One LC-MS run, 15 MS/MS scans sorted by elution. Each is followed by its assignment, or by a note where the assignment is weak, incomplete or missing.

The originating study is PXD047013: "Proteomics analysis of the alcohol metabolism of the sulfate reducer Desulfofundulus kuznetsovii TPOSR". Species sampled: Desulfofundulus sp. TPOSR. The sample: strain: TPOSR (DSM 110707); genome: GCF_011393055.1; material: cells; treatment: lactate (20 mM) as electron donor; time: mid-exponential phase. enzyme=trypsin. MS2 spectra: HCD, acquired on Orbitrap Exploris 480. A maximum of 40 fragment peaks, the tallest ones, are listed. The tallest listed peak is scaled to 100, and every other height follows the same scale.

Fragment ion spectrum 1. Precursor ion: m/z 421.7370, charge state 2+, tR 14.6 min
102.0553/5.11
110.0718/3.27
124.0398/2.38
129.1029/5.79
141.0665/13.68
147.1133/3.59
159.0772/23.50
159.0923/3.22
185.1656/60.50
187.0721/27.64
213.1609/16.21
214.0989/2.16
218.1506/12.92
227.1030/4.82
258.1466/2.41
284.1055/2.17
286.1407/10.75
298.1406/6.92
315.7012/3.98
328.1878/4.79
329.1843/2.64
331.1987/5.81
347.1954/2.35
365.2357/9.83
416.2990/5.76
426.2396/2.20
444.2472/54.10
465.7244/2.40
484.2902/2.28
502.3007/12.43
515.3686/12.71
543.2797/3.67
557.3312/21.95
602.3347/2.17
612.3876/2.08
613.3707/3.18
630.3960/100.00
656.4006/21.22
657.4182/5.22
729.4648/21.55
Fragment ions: 102.0553: immonium E; 129.1029: y1-H2O; 147.1133: y1; 159.0772: a2; 187.0721: b2; 218.1506: y2; 258.1466: a3; 286.1407: b3; 298.1406: internal PEA; 329.1843: y3-H2O; 347.1954: y3; 426.2396: y4-H2O; 444.2472: y4; 557.3312: y5; 656.4006: y6
Sequence: GEVLPEAK - 99%
Elemental formula: C37H63N9O13

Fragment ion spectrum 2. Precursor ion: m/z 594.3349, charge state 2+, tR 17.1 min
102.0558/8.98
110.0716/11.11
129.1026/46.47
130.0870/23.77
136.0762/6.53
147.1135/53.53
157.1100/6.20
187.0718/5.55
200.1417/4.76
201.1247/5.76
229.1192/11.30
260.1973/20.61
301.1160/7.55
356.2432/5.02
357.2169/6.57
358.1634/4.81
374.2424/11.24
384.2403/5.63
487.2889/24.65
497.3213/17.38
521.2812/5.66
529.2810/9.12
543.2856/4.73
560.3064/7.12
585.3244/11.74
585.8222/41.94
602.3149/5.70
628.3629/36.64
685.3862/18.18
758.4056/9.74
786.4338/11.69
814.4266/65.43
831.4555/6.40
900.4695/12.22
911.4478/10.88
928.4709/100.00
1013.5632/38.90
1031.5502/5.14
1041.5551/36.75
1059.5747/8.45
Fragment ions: 102.0558: immonium E; 129.1026: y1-H2O; 130.0870: y1-NH3; 147.1135: y1; 187.0718: internal GE; 260.1973: y2; 301.1160: internal GEN; 356.2432: a3; 357.2169: y3-NH3; 374.2424: y3; 384.2403: b3; 497.3213: b4; 521.2812: b9^2+; 560.3064: y5; 585.3244: precursor-H2O^2+; 585.8222: precursor-NH3^2+; 628.3629: b5; 685.3862: b6; 786.4338: a7; 814.4266: b7; 900.4695: a8; 911.4478: b8-NH3; 928.4709: b8; 1013.5632: a9; 1031.5502: y9; 1041.5551: b9
Sequence: RQVLMGENLK - 99%
Elemental formula: C50H90N16O15S

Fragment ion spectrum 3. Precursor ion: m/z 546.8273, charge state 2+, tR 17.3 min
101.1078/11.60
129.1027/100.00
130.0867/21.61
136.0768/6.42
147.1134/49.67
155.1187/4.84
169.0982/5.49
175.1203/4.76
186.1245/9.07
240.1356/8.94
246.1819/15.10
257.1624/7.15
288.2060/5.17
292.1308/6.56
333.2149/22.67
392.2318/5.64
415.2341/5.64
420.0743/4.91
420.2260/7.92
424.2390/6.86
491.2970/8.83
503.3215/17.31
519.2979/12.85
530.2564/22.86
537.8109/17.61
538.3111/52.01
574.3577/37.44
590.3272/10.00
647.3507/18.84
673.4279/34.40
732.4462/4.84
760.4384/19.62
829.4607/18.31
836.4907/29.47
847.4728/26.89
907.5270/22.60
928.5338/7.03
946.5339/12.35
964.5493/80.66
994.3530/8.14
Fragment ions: 101.1078: a1; 129.1027: y1-H2O; 130.0867: y1-NH3; 136.0768: immonium Y; 147.1134: y1; 169.0982: b2-NH3; 186.1245: b2; 240.1356: b3-NH3; 246.1819: y2; 257.1624: b3; 292.1308: internal GAY; 333.2149: y3; 392.2318: a4; 415.2341: b9-H2O^2+; 420.2260: b4; 424.2390: b9^2+; 491.2970: a5; 503.3215: y5; 519.2979: b5; 538.3111: precursor-NH3^2+; 574.3577: y6; 590.3272: b6; 647.3507: b7; 673.4279: y7; 732.4462: a8; 760.4384: b8; 829.4607: b9-H2O; 836.4907: y8; 847.4728: b9; 907.5270: y9; 928.5338: b10-H2O; 946.5339: b10; 964.5493: y10
Sequence: KGAYVAGISVK - 99%
Elemental formula: C50H85N13O14

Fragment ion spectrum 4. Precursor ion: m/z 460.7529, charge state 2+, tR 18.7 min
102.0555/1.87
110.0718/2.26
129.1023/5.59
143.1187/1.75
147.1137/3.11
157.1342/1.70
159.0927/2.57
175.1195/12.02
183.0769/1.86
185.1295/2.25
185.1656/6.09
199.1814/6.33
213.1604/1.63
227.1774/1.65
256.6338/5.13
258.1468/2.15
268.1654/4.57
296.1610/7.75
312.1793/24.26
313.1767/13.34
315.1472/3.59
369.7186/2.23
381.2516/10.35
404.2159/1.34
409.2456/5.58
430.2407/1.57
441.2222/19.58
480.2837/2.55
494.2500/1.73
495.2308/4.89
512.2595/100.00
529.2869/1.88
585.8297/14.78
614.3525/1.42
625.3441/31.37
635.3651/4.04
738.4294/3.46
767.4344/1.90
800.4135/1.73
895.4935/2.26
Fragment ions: 102.0555: immonium E; 110.0718: immonium H; 157.1342: internal AL-CO; 175.1195: y1; 183.0769: b2; 185.1295: internal AL; 199.1814: internal LI-CO; 227.1774: internal LI; 256.6338: y4^2+; 268.1654: a3; 296.1610: b3; 312.1793: y2; 313.1767: y5^2+; 369.7186: y6^2+; 381.2516: a4; 409.2456: b4; 441.2222: y3; 480.2837: b5; 494.2500: y4-H2O; 495.2308: y4-NH3; 512.2595: y4; 625.3441: y5; 738.4294: y6
Sequence: [Gln->pyro-Glu]-QALIAEHR - 99%
Elemental formula: C40H65N13O12

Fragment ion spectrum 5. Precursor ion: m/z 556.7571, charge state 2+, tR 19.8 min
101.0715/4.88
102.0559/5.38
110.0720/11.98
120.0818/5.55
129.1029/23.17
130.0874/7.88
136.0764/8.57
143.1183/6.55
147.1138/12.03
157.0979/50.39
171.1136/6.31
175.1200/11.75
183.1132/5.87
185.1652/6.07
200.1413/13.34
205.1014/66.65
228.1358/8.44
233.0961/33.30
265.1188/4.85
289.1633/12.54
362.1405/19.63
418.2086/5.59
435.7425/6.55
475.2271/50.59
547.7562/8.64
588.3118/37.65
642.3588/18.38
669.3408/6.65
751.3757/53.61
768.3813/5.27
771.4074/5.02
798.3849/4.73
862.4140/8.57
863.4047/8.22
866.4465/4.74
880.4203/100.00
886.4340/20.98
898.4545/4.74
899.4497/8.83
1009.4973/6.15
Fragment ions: 102.0559: immonium E; 136.0764: immonium Y; 143.1183: internal LG-CO; 171.1136: internal LG; 175.1200: y1; 205.1014: a2; 233.0961: b2; 289.1633: y2; 362.1405: b3; 418.2086: y3; 475.2271: y4; 547.7562: precursor-H2O^2+; 588.3118: y5; 751.3757: y6; 862.4140: y7-H2O; 880.4203: y7
Sequence: TMEYLGENR - 99%
Elemental formula: C46H73N13O17S

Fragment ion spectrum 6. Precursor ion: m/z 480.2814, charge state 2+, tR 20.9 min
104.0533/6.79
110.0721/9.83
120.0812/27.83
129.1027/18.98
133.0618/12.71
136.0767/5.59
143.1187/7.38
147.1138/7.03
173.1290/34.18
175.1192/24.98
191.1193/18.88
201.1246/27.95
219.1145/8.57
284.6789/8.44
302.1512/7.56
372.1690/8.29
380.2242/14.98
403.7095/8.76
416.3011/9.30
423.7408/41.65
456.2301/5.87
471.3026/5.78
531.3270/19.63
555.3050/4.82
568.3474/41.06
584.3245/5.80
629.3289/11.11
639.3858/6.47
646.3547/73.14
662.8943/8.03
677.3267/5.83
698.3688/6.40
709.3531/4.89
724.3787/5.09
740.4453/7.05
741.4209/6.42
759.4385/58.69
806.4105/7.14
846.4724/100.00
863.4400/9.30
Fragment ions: 173.1290: a2; 175.1192: y1; 201.1246: b2; 380.2242: y6^2+; 416.3011: y3; 423.7408: y7^2+; 531.3270: y4; 629.3289: y5-NH3; 646.3547: y5; 741.4209: y6-H2O; 759.4385: y6; 846.4724: y7
Sequence: ISIDDLKR - 99%
Elemental formula: C41H74N12O14

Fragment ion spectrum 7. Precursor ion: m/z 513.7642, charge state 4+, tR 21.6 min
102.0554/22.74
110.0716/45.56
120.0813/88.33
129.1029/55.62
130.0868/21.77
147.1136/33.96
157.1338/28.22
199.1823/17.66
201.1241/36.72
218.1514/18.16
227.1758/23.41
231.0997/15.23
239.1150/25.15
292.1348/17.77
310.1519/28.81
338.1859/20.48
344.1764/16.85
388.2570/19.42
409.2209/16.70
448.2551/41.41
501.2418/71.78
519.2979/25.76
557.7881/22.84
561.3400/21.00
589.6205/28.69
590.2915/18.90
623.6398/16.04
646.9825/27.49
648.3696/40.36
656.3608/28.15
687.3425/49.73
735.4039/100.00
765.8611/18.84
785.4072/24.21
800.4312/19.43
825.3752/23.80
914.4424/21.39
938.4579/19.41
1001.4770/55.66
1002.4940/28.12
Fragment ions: 102.0554: immonium E; 110.0716: immonium H; 129.1029: y1-H2O; 130.0868: y1-NH3; 147.1136: y1; 157.1338: a2; 201.1241: y2-NH3; 218.1514: y2; 231.0997: internal TE; 239.1150: internal TH; 310.1519: internal ATH; 338.1859: internal THV; 388.2570: y4; 409.2209: internal ATHV; 501.2418: y9^2+; 519.2979: y5; 557.7881: y10^2+; 589.6205: y16^3+; 646.9825: y18^3+; 656.3608: y6; 765.8611: y14^2+; 785.4072: y7; 914.4424: y8; 938.4579: b9; 1001.4770: y9
Sequence: IATHVTEADISEEHMGLAK - 90%
Elemental formula: C87H142N24O31S

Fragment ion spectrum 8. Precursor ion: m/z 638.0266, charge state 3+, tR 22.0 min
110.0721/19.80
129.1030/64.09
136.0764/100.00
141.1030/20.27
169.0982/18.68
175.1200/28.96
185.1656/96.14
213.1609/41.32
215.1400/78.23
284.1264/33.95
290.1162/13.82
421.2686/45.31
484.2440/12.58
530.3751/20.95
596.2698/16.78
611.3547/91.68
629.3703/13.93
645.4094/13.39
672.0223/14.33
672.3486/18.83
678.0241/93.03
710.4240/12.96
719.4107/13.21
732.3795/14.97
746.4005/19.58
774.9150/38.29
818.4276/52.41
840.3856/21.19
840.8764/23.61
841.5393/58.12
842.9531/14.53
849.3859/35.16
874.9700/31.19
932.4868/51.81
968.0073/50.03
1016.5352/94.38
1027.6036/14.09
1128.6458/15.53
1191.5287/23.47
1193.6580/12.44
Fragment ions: 136.0764: immonium Y; 175.1200: y1; 611.3547: y5; 710.4240: y6; 719.4107: b6; 842.9531: y14^2+; 1193.6580: y10
Sequence: KVTVQYPEEKVPLPER - 90%
Elemental formula: C87H142N22O26

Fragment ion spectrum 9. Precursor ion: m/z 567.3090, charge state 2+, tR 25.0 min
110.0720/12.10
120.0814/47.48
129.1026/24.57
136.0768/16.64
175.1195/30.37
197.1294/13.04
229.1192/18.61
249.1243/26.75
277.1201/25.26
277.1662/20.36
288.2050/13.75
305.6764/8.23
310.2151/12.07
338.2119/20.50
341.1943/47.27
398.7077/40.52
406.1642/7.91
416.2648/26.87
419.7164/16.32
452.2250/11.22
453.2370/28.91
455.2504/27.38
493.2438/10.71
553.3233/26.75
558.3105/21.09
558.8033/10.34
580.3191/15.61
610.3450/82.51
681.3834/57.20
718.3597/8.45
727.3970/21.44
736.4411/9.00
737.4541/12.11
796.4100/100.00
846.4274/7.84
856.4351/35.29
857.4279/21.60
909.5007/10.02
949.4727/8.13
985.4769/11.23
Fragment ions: 110.0720: immonium H; 175.1195: y1; 197.1294: a2; 229.1192: internal ID; 288.2050: y2; 305.6764: y5^2+; 310.2151: a3; 338.2119: b3; 341.1943: y6^2+; 398.7077: y7^2+; 416.2648: y3; 453.2370: b4; 455.2504: y8^2+; 553.3233: y4; 558.3105: precursor-H2O^2+; 558.8033: precursor-NH3^2+; 610.3450: y5; 681.3834: y6; 718.3597: b7; 796.4100: y7; 909.5007: y8
Sequence: [Gln->pyro-Glu]-QLIDAGHQLR - 99%
Elemental formula: C49H80N16O15

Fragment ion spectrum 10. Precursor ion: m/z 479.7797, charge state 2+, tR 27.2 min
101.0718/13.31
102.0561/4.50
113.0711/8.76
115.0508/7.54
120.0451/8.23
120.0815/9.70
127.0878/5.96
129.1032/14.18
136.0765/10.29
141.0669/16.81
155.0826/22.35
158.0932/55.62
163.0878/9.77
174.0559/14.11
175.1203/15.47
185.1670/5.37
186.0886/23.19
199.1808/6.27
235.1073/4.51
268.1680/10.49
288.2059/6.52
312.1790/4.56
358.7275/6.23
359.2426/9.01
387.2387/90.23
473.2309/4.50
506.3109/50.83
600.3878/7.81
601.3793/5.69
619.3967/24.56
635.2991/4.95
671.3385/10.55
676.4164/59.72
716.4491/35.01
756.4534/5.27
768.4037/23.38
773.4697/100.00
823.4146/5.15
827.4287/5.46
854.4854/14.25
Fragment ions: 120.0815: immonium F; 127.0878: internal PG-CO; 155.0826: internal PG; 158.0932: a2; 175.1203: y1; 186.0886: b2; 268.1680: internal PGI; 359.2426: y3; 387.2387: y7^2+; 506.3109: y4; 619.3967: y5; 676.4164: y6; 773.4697: y7
Sequence: NAPGIFLAR - 99%
Elemental formula: C44H71N13O11

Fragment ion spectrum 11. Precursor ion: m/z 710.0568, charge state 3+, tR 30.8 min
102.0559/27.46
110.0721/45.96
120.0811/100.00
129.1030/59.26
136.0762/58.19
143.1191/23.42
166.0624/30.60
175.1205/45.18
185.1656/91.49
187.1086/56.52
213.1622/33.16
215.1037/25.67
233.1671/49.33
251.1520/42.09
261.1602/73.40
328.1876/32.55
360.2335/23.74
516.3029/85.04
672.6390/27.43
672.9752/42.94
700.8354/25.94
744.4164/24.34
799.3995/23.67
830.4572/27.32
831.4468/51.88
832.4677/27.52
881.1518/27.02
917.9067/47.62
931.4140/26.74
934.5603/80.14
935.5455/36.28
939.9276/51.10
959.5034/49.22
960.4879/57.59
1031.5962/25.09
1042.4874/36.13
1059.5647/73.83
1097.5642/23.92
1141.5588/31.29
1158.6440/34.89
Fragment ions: 102.0559: immonium E; 110.0721: immonium H; 120.0811: immonium F; 175.1205: y1; 516.3029: y9^2+; 934.5603: y8; 1031.5962: y9; 1097.5642: b9
Sequence: FQIHIHSFSPPEIVHIAR - 60%

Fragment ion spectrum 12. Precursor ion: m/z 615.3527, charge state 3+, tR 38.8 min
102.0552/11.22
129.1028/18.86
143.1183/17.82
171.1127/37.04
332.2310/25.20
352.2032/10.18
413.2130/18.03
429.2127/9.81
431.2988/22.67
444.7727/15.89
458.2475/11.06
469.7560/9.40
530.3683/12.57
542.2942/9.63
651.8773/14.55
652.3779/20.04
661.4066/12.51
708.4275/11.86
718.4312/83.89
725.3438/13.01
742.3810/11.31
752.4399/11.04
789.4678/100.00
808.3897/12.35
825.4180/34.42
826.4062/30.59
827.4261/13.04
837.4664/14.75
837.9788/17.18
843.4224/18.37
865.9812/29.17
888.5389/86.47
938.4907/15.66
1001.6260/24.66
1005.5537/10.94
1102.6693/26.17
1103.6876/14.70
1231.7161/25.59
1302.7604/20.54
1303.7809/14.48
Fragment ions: 102.0552: immonium E; 129.1028: y1-H2O; 143.1183: a2; 171.1127: b2; 332.2310: y3; 429.2127: b5; 431.2988: y4; 444.7727: y9^2+; 530.3683: y5; 542.2942: b6; 651.8773: y13^2+; 652.3779: y13^2+ isotope; 661.4066: y6; 708.4275: y14^2+; 718.4312: y7; 725.3438: b8-NH3; 742.3810: b8; 789.4678: y8; 825.4180: b9-H2O; 826.4062: b9-NH3; 837.4664: y17^2+; 843.4224: b9; 865.9812: y18^2+; 888.5389: y9; 938.4907: b10-H2O; 1001.6260: y10; 1102.6693: y11; 1231.7161: y12; 1302.7604: y13
Sequence: LGGNSLAETIVAGMVVGKK - 99%
Elemental formula: C80H142N22O25S

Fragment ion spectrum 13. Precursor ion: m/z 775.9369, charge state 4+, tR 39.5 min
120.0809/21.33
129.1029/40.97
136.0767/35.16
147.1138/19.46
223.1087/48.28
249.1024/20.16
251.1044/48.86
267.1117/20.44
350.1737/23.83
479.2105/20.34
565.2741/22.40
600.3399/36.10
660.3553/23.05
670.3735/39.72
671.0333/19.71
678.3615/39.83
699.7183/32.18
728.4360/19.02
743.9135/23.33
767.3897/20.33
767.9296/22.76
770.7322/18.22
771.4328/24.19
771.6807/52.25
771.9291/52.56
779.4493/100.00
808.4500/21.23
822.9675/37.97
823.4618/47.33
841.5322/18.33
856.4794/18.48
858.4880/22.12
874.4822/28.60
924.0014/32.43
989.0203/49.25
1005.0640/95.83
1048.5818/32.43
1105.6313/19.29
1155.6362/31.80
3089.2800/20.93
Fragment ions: 129.1029: y1-H2O; 147.1138: y1; 249.1024: b2-H2O; 267.1117: b2; 565.2741: b5; 600.3399: y5; 660.3553: b6-H2O; 670.3735: y17^3+; 678.3615: b6; 728.4360: y6; 771.4328: precursor-H2O^4+; 771.6807: precursor-NH3^4+; 771.9291: precursor-NH3^4+ isotope; 874.4822: b8-H2O; 1005.0640: y17^2+; 1048.5818: y18^2+; 1155.6362: y20^2+
Sequence: EHGLQIITLSPEEKAAWDKILKPIQDK - 90%
Elemental formula: C141H230N36O42

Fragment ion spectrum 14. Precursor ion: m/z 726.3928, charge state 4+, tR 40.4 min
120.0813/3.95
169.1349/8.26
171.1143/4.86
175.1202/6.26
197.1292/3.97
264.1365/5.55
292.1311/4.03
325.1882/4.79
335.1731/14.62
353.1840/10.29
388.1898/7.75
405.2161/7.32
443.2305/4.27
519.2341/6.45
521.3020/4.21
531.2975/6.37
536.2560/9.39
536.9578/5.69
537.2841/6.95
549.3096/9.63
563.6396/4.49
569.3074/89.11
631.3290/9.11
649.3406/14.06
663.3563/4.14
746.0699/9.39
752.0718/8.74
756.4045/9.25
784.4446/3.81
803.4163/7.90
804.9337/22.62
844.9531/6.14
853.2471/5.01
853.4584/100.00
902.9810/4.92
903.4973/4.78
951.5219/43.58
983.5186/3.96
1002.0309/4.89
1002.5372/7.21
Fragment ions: 169.1349: internal PV-CO; 171.1143: internal VA; 175.1202: y1; 197.1292: internal PV; 264.1365: a2; 292.1311: b2; 353.1840: internal PGPT; 388.1898: b3-NH3; 405.2161: b3; 519.2341: b4-NH3; 536.2560: b4; 536.9578: y15^3+; 549.3096: internal PGPTPV; 569.3074: y16^3+; 631.3290: b5-H2O; 649.3406: b5; 663.3563: y12^2+; 752.0718: y22^3+; 756.4045: y14^2+; 803.4163: b7; 804.9337: y15^2+; 844.9531: y16-NH3^2+; 853.4584: y16^2+; 951.5219: y18^2+
Sequence: QYLMIPGPTPVPPSVVAAMSRPMIGHR - 99%
Elemental formula: C130H212N36O33S3

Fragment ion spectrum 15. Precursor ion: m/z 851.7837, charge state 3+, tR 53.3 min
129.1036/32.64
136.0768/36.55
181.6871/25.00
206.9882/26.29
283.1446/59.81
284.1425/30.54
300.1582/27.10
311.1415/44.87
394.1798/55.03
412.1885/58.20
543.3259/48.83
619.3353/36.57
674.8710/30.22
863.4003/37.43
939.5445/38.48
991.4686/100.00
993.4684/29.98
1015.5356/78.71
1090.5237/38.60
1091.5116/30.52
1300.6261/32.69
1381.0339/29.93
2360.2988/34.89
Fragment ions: 129.1036: y1-H2O; 136.0768: immonium Y; 283.1446: a2; 284.1425: internal PW; 311.1415: b2; 394.1798: b3-H2O; 412.1885: b3; 619.3353: y5; 863.4003: y7; 991.4686: y9; 1015.5356: b18-H2O^2+; 1090.5237: y10
Sequence: YFTLPGKLFPWLVGAEDLTEEK - 90%
Elemental formula: C123H181N25O34